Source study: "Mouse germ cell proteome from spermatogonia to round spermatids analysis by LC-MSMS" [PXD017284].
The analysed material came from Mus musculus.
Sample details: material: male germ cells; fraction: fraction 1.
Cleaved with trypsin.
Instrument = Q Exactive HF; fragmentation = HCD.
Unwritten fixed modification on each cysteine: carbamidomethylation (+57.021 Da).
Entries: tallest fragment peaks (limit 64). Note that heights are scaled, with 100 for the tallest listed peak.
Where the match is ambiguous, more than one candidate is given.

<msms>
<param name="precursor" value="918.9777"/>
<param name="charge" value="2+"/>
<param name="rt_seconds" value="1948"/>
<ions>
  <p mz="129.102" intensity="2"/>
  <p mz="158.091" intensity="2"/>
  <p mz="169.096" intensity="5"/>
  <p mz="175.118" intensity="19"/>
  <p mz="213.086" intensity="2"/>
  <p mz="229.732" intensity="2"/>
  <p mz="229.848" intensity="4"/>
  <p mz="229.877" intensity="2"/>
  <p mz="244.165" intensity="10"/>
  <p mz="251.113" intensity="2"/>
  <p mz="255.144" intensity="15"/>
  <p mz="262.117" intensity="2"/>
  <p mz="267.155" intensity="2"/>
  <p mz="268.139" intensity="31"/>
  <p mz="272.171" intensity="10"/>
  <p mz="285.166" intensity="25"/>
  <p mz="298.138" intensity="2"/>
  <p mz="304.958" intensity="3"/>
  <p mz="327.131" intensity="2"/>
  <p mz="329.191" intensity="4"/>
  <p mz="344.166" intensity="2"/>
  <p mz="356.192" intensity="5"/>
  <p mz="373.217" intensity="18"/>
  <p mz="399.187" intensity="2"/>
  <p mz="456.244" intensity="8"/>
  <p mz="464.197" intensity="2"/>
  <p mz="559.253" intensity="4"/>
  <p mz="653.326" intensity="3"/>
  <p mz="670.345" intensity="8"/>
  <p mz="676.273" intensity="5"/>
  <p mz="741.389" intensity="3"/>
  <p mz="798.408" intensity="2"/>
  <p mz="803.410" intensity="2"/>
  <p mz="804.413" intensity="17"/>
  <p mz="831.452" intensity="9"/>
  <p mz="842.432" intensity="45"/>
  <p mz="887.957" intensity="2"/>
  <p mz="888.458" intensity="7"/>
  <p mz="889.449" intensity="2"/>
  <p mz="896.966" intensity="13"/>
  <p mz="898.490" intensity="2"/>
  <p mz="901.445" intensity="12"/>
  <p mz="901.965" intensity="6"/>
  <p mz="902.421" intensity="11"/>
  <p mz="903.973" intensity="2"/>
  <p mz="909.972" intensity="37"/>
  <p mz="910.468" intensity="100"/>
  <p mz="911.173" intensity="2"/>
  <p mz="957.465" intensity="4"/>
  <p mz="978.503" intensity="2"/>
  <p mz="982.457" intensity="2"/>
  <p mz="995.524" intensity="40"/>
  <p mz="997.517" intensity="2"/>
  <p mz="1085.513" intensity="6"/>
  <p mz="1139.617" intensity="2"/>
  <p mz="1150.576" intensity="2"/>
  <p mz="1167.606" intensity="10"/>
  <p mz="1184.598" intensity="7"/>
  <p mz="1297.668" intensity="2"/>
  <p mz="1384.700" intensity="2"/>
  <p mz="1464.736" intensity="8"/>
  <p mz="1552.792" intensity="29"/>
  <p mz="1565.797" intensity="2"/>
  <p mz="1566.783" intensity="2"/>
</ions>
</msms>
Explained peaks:
* 175.118 = y1 +R
* 272.171 = y2 +P
* 373.217 = y3 +T
* 670.345 = y6 +PAE
* 741.389 = y7 +A
* 842.432 = y8 +T
* 957.465 = y9 +D
* 1085.513 = y10 +Q
* 1297.668 = y12 +LV
* 1384.700 = y13 +S
* 1552.792 = y15 +PA
* 285.166 = b2 +QR
* 995.524 = b9
* 1167.606 = b11 +TA
* 1464.736 = b14 +PAE
* 1565.797 = b15 +T
* 158.091 = y1-NH3
* 255.144 = y2-NH3
* 356.192 = y3-NH3
* 653.326 = y6-NH3
* 267.155 = b2-H2O
* 268.139 = b2-NH3
* 978.503 = b9-NH3
* 1150.576 = b11-NH3
* 1139.617 = a11
* 909.972 = p-H2O++
* 910.468 = p-NH3++
* 169.096 = int. PA
* 298.138 = int. PAE
* 399.187 = int. PAET
* 456.244 = int. LVQD
Possible identities:
* QRPASLVQDTAPAETPR, confident
PTMs: none
Bonds covered: 11 of 16
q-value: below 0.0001
Precursor neutral mass: 1835.941 Da